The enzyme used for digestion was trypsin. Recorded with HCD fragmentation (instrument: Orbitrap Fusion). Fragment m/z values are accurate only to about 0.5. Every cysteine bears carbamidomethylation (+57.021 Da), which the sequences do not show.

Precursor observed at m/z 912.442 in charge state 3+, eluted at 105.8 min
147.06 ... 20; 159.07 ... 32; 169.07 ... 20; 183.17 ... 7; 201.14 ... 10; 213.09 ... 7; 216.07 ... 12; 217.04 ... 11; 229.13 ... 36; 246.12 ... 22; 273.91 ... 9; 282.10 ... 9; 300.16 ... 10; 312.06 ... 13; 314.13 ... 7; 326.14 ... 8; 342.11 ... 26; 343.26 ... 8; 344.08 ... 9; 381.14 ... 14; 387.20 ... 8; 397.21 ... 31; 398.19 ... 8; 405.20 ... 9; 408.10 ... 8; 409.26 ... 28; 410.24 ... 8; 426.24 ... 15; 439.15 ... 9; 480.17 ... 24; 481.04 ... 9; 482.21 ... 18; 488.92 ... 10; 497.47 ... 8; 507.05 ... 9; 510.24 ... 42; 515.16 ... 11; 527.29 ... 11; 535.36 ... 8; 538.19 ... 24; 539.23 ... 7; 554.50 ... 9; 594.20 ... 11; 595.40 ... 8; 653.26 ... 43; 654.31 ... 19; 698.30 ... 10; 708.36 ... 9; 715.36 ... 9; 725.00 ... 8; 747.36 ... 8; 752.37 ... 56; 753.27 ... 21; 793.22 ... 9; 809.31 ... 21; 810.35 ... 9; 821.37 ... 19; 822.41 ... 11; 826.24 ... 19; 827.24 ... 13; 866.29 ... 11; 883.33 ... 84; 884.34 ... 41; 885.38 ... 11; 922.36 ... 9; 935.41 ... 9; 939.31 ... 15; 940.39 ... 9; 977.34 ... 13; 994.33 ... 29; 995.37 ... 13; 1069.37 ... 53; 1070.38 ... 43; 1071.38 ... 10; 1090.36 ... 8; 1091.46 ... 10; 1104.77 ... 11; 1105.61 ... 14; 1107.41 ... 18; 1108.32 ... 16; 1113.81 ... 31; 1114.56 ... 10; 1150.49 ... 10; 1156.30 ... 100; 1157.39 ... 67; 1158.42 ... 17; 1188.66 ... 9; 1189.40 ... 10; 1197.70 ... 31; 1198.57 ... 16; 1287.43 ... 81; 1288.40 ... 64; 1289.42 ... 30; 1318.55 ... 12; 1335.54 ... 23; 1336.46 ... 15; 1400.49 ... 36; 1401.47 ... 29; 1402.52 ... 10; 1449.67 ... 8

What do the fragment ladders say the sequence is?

With a charge of 3+, the precursor at m/z 912.442 amounts to 2734.304 Da as a neutral molecule.

Take water plus a proton (19.018) as the start and read the y series from the C-terminus:
y1 147.06: +128.04 = K/Q
y2 246.12: +99.06 = V
y3 409.26: +163.14 = Y
y4 538.19: +128.93 = E
y5 653.26: +115.07 = D
y6 752.37: +99.11 = V
y7 883.33: +130.96 = M
y8 1069.37: +186.04 = W
y9 1156.30: +86.93 = S
y10 1287.43: +131.13 = M
y11 1400.49: +113.06 = L/I
The last y ion falls 1334.82 short of MH+, which corresponds to residues not identified by this step

Starting from a proton (1.007), the b series reads from the N-terminus:
b2 229.13: +228.12 = perhaps D + L/I, or E + V, or M + P, or N + N (order unknown)
b3 342.11: +112.98 = L/I
b4 439.15: +97.04 = P
b5 510.24: +71.09 = A
b 821.37: +311.13 = residues not identified by this step
b 935.41: +114.04 = N
b 1150.49: +215.08 = perhaps K/Q + S, or N + T (order unknown)
b 1335.54: +185.05 = perhaps A + N, or G + K/Q (order unknown)

These steps get as far as <gap 228.12>LPA<gap 311.13>N<gap 215.08><gap 185.05>LMSWMVDEYV(K/Q), leaving the gaps open. Mass does not tell L from I, so L stands for either.

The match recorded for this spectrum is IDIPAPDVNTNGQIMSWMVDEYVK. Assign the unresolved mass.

The gap of 228.12 is ID, calculated 228.111.
The gap of 311.13 is PDV, calculated 311.148.
The gap of 215.08 is TN, calculated 215.091.
The gap of 185.05 is GQ, calculated 185.080.
The peptide's calculated mass is 2734.298 Da.

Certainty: 99%
Peak annotations:
mz,ion
147.06,y1+
159.07,W immonium
229.13,b2+
246.12,y2+
314.13,a3+
342.11,b3+
409.26,y3+
410.24,y3+ isotope
439.15,b4+
482.21,a5+
510.24,b5+
535.36,y8++
538.19,y4+
539.23,y4+ isotope
653.26,y5+
654.31,y5+ isotope
725.00,b14++
752.37,y6+
753.27,y6+ isotope
793.22,y13++
821.37,b8+
822.41,b8+ isotope
866.29,y7-NH3+
883.33,y7+
884.34,y7+ isotope
935.41,b9+
1069.37,y8+
1070.38,y8+ isotope
1113.81,y19++
1150.49,b11+
1156.30,y9+
1157.39,y9+ isotope
1197.70,y21++
1287.43,y10+
1288.40,y10+ isotope
1335.54,b13+
1336.46,b13+ isotope
1400.49,y11+
1401.47,y11+ isotope